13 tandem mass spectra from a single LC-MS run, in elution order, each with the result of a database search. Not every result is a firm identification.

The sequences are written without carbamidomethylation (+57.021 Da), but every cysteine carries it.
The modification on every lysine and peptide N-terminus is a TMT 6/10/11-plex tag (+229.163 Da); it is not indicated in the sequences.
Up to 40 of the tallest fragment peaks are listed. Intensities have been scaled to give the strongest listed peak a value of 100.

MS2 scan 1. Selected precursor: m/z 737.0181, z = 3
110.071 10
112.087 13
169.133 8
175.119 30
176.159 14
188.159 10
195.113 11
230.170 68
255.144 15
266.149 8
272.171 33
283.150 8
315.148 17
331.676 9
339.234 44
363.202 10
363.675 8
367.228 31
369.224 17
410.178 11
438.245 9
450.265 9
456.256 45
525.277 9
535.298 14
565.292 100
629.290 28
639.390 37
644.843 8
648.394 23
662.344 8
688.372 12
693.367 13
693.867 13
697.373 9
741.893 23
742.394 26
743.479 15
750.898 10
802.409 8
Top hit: HM[+15.9949]DPPPAPVQDRS[+79.9663]PSPR, high; or HM[+15.9949]DPPPAPVQDRSPS[+79.9663]PR, very low
Localization is not certain.
Modified residues: oxidation on M2 and phosphorylation on S13
Formula: C88[13C]4H147N27[15N]O31PS
Calculated mass: 2208.0350 Da
Intensity explained: 74%
Taxon: Homo sapiens
Annotated peaks (best match): 175.119: y1 | 272.171: y2 | 456.256: y4 | 367.228: b1 | 629.290: b3 | 315.148: b3^2+ | 363.675: b4^2+ | 255.144: y2-17 | 438.245: y4-18 | 525.277: y5-98 | 644.843: y12-98^2+ | 693.367: y13-98^2+ | 741.893: y14-98^2+ | 450.265: b2-64 | 565.292: b3-64 | 662.344: b4-64 | 339.234: a1 | 195.113: PP internal | 266.149: PPA internal | 363.202: PPPA internal | 110.071: imm(H) | 112.087: imm(R-17) | 230.170: cleaved tag | 693.867: y13-98^2+ isotope | 742.394: y14-98^2+ isotope

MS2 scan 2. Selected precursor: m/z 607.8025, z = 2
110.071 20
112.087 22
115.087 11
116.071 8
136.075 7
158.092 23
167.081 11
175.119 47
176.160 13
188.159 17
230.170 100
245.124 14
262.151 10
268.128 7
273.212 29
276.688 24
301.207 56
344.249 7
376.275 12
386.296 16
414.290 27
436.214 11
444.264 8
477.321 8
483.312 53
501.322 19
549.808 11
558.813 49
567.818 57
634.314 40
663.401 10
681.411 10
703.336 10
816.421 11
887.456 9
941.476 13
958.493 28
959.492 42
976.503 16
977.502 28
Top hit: AIS[+79.9663]PTSSSR, very high
Modified residues: phosphorylation on S3
Formula: C44[13C]4H85N13[15N]O20P
Calculated mass: 1213.5907 Da
Intensity explained: 58%
Taxon: Homo sapiens
Annotated peaks: 175.119: y1 | 262.151: y2 | 436.214: y4 | 634.314: y6 | 301.207: b1 | 414.290: b2 | 158.092: y1-17 | 245.124: y2-17 | 703.336: y7-98 | 816.421: y8-98 | 483.312: b3-98 | 681.411: b5-98 | 273.212: a1 | 386.296: a2 | 558.813: parent-98^2+ | 112.087: imm(R-17) | 230.170: cleaved tag

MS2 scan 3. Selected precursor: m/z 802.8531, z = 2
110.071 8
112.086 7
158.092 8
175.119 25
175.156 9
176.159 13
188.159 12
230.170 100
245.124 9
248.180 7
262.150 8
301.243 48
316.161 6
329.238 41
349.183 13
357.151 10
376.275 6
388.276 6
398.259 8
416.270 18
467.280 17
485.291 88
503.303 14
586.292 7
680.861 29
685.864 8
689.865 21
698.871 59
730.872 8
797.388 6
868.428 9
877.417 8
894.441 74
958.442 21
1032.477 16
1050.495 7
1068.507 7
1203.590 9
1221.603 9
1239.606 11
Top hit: VSS[+79.9663]PPNAM[+15.9949]M[+15.9949]SSR, moderate; or VSSPPNAM[+15.9949]M[+15.9949]S[+79.9663]SR, very low
Localization is not certain.
Taxon: Homo sapiens
Annotated peaks (best match): 175.119: y1 | 262.150: y2 | 349.183: y3 | 329.238: b1 | 416.270: b2 | 158.092: y1-17 | 245.124: y2-17 | 958.442: y9-64 | 398.259: b2-18 | 485.291: b3-98 | 301.243: a1 | 388.276: a2 | 112.086: imm(R-17) | 230.170: cleaved tag

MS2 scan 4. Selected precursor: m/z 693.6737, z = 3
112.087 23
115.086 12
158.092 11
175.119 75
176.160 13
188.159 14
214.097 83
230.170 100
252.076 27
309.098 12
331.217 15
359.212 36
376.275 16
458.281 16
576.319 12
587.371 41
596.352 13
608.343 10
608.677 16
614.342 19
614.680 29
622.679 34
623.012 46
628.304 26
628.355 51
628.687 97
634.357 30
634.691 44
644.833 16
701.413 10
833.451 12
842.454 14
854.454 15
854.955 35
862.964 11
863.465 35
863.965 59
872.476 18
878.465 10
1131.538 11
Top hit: EVS[+79.9663]QSRKPS[+79.9663]ASER, very low; or EVS[+79.9663]QSRKPSAS[+79.9663]ER, very low; or EVSQS[+79.9663]RKPS[+79.9663]ASER, very low; or EVSQS[+79.9663]RKPSAS[+79.9663]ER, very low
Localization is not certain.
Taxon: Homo sapiens
Annotated peaks (best match): 175.119: y1 | 359.212: b1 | 458.281: b2 | 158.092: y1-17 | 628.304: y6-98 | 331.217: a1 | 112.087: imm(R-17) | 230.170: cleaved tag

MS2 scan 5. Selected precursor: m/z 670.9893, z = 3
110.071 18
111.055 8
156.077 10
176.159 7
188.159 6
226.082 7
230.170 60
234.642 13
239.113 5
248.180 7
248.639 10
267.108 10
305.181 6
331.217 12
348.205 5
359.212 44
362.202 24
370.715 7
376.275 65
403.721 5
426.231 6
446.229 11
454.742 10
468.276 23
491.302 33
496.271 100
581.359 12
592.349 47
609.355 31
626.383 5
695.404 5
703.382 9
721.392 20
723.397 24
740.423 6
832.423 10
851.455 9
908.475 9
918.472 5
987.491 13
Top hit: EHLNQGSS[+79.9663]QETDK, moderate; or EHLNQGS[+79.9663]SQETDK, very low
Localization is not certain.
Taxon: Homo sapiens
Annotated peaks (best match): 376.275: y1 | 491.302: y2 | 592.349: y3 | 721.392: y4 | 359.212: b1 | 496.271: b2 | 248.639: b2^2+ | 609.355: b3 | 305.181: b3^2+ | 723.397: b4 | 362.202: b4^2+ | 851.455: b5 | 426.231: b5^2+ | 908.475: b6 | 454.742: b6^2+ | 703.382: y4-18 | 832.423: y5-17 | 918.472: y6-98 | 446.229: b6-17^2+ | 331.217: a1 | 468.276: a2 | 581.359: a3 | 695.404: a4 | 110.071: imm(H) | 230.170: cleaved tag

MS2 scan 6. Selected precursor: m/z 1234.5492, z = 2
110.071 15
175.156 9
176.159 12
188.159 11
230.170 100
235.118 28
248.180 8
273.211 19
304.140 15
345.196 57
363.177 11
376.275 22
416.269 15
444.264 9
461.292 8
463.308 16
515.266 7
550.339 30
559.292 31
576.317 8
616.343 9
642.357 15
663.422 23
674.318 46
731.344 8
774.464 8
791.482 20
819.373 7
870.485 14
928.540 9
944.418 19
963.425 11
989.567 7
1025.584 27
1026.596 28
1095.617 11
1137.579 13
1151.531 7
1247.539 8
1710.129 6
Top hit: DVDDGSGS[+79.9663]PHS[+79.9663]PHQLSSK, moderate; or DVDDGS[+79.9663]GSPHS[+79.9663]PHQLSSK, very low
Localization is not certain.
Taxon: Homo sapiens
Annotated peaks (best match): 376.275: y1 | 463.308: y2 | 550.339: y3 | 663.422: y4 | 791.482: y5 | 928.540: y6 | 1025.584: y7 | 345.196: b1 | 444.264: b2 | 559.292: b3 | 674.318: b4 | 731.344: b5 | 616.343: y9-98^2+ | 944.418: b8-98 | 416.269: a2 | 235.118: PH internal | 363.177: PHQ internal | 110.071: imm(H) | 230.170: cleaved tag | 1026.596: y7 isotope

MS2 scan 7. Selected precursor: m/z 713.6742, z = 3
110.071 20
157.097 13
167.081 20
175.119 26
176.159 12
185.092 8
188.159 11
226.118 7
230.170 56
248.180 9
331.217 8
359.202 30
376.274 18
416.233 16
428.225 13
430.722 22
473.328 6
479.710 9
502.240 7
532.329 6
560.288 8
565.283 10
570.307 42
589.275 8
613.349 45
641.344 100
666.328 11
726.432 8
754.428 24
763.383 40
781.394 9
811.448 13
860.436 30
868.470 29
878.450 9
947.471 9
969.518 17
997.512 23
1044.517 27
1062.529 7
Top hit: EGPGALGGEPSPPTHS[+79.9663]PSR, very high
Modified residues: phosphorylation on S16
Formula: C85[13C]4H141N25[15N]O33P
Calculated mass: 2137.9997 Da
Intensity explained: 86%
Taxon: Homo sapiens
Annotated peaks: 175.119: y1 | 359.202: y3 | 479.710: y8^2+ | 416.233: b2 | 570.307: b4 | 641.344: b5 | 754.428: b6 | 811.448: b7 | 868.470: b8 | 997.512: b9 | 428.225: y4-98 | 565.283: y5-98 | 666.328: y6-98 | 763.383: y7-98 | 860.436: y8-98 | 430.722: y8-98^2+ | 947.471: y9-98 | 1044.517: y10-98 | 331.217: a1 | 613.349: a5 | 726.432: a6 | 969.518: a9 | 157.097: PS-28 internal | 167.081: PS-18 internal | 185.092: PS internal | 226.118: PGA internal | 110.071: imm(H) | 230.170: cleaved tag

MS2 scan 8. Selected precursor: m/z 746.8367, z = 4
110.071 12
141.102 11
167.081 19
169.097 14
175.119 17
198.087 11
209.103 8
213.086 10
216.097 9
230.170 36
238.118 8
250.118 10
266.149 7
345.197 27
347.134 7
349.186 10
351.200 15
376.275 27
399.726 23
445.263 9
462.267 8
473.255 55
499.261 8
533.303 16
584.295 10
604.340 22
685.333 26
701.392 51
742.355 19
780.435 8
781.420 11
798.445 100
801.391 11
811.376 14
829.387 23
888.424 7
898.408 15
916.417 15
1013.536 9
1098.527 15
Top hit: DQPDGSSLS[+79.9663]PAQS[+79.9663]PSQSQPPAASSLR, moderate; or DQPDGSSLS[+79.9663]PAQSPS[+79.9663]QSQPPAASSLR, very low; or DQPDGSSLSPAQS[+79.9663]PS[+79.9663]QSQPPAASSLR, very low
Localization is not certain.
Taxon: Homo sapiens
Annotated peaks (best match): 175.119: y1 | 462.267: y4 | 533.303: y5 | 604.340: y6 | 701.392: y7 | 351.200: y7^2+ | 798.445: y8 | 399.726: y8^2+ | 1013.536: y10 | 345.197: b1 | 473.255: b2 | 685.333: b4 | 742.355: b5 | 829.387: b6 | 916.417: b7 | 780.435: y8-18 | 781.420: y8-17 | 811.376: b6-18 | 898.408: b7-18 | 1098.527: b9-98 | 445.263: a2 | 801.391: a6 | 888.424: a7 | 141.102: PA-28 internal | 169.097: PA internal | 198.087: SQ-18 internal | 213.086: PD internal | 216.097: SQ internal | 266.149: PPA internal | 230.170: cleaved tag

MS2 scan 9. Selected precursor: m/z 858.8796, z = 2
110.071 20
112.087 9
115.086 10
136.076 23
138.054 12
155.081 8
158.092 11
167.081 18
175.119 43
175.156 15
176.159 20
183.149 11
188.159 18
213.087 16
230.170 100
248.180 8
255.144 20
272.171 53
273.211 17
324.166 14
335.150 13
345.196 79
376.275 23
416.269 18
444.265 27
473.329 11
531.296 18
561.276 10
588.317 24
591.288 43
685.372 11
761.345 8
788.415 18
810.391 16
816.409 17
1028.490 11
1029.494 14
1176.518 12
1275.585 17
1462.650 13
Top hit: DVSGPMPDSYS[+79.9663]PR, high; or DVSGPMPDS[+79.9663]YSPR, very low
Localization is not certain.
Modified residues: phosphorylation on S11
Formula: C67[13C]4H111N17[15N]O27PS
Calculated mass: 1715.7429 Da
Intensity explained: 66%
Taxon: Homo sapiens
Annotated peaks (best match): 175.119: y1 | 272.171: y2 | 345.196: b1 | 444.265: b2 | 531.296: b3 | 588.317: b4 | 685.372: b5 | 816.409: b6 | 1028.490: b8 | 158.092: y1-17 | 255.144: y2-17 | 591.288: y5-98 | 416.269: a2 | 788.415: a6 | 155.081: GP internal | 213.087: PD internal | 112.087: imm(R-17) | 136.076: imm(Y) | 230.170: cleaved tag | 1029.494: b8 isotope

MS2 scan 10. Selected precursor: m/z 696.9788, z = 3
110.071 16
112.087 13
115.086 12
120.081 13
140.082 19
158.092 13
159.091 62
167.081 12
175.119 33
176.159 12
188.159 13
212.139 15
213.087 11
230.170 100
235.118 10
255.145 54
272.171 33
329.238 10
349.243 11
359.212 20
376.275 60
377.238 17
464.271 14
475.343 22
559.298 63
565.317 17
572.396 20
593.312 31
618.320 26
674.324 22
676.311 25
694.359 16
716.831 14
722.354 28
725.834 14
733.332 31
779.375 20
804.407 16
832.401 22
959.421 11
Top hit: FSEEGPRS[+79.9663]TDDTWPR, low; or FSEEGPRST[+79.9663]DDTWPR, low
Localization is not certain.
Taxon: Homo sapiens
Annotated peaks (best match): 175.119: y1 | 272.171: y2 | 559.298: y4 | 674.324: y5 | 377.238: b1 | 464.271: b2 | 593.312: b3 | 722.354: b4 | 779.375: b5 | 158.092: y1-17 | 255.145: y2-17 | 959.421: y8-98 | 716.831: b11-98^2+ | 349.243: a1 | 565.317: a3 | 694.359: a4 | 112.087: imm(R-17) | 120.081: imm(F) | 159.091: imm(W) | 230.170: cleaved tag

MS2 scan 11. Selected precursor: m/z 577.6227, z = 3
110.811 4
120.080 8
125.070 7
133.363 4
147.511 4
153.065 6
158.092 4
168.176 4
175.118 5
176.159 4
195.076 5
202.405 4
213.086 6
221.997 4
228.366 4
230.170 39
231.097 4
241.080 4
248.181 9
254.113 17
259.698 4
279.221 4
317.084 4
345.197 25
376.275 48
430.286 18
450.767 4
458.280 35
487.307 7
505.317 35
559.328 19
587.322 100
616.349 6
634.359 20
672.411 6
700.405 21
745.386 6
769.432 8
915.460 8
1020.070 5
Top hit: DIEIS[+79.9663]TEEEK, moderate; or DIEIST[+79.9663]EEEK, very low
Localization is not certain.
Taxon: Homo sapiens
Annotated peaks (best match): 376.275: y1 | 505.317: y2 | 634.359: y3 | 345.197: b1 | 458.280: b2 | 587.322: b3 | 700.405: b4 | 487.307: y2-18 | 616.349: y3-18 | 745.386: y4-18 | 769.432: b5-98 | 430.286: a2 | 559.328: a3 | 672.411: a4 | 213.086: TE-18 internal | 231.097: TE internal | 230.170: cleaved tag

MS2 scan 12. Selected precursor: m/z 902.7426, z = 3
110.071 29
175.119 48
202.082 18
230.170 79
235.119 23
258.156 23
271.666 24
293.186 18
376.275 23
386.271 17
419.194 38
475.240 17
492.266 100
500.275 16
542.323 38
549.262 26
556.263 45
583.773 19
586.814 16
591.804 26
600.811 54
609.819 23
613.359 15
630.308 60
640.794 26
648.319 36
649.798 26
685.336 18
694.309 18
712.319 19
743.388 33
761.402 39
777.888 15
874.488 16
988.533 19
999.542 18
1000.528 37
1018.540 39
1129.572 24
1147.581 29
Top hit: RSS[+79.9663]AGSLESNVEGSIISS[+79.9663]PHM[+15.9949]R, low; or RS[+79.9663]SAGSLESNVEGSIISS[+79.9663]PHM[+15.9949]R, very low; or RSS[+79.9663]AGSLESNVEGSIIS[+79.9663]SPHM[+15.9949]R, very low
Localization is not certain.
Taxon: Homo sapiens
Annotated peaks (best match): 175.119: y1 | 556.263: y4 | 386.271: b1 | 549.262: b8^2+ | 649.798: b10^2+ | 258.156: y2-64 | 492.266: y4-64 | 712.319: y6-98 | 542.323: b3-98 | 271.666: b3-98^2+ | 613.359: b4-98 | 694.309: b4-17 | 419.194: b6-18^2+ | 999.542: b8-98 | 500.275: b8-98^2+ | 583.773: b9-18^2+ | 600.811: b10-98^2+ | 640.794: b10-18^2+ | 202.082: SN internal | 235.119: PH internal | 110.071: imm(H) | 230.170: cleaved tag

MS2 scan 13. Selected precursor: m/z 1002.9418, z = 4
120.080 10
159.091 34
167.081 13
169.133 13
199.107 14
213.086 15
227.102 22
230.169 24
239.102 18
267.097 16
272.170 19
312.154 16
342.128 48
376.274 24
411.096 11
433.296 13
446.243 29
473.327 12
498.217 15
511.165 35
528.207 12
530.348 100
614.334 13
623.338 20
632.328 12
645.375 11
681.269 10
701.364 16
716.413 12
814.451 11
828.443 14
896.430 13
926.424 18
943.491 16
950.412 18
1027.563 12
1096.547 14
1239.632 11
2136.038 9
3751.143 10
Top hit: TDPASLET[+79.9663]GQDSEDDSGEPEDWVPDPVDADPGK, very low; or TDPASLETGQDS[+79.9663]EDDSGEPEDWVPDPVDADPGK, very low; or TDPASLETGQDSEDDS[+79.9663]GEPEDWVPDPVDADPGK, very low
Localization is not certain.
Taxon: Homo sapiens
Annotated peaks (best match): 376.274: y1 | 433.296: y2 | 530.348: y3 | 645.375: y4 | 716.413: y5 | 1027.563: y8 | 1239.632: y10 | 446.243: b2 | 614.334: b4 | 701.364: b5 | 814.451: b6 | 943.491: b7 | 199.107: EP-28 internal | 213.086: DP internal | 227.102: EP internal | 312.154: VPD internal | 342.128: PED internal | 498.217: PVDAD internal | 528.207: PEDW internal | 159.091: imm(W) | 230.169: cleaved tag

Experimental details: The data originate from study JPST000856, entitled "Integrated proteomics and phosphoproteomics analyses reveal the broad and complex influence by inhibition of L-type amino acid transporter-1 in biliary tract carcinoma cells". The sample under study is from Homo sapiens. Cells treated with JPH203 for 1 day; proteins digested, TMT-labelled, phosphopeptides enriched by immobilized metal affinity chromatography (IMAC) or whole proteome analysed; fractionated; LC-MS/MS on Q Exactive with MS2-based TMT quantitation. The sample: strain: KKU-100; material: biliary tract cancer cells; extract: IMAC phosphopeptide enrichment. The proteins had been digested by trypsin. Source instrument: Q Exactive.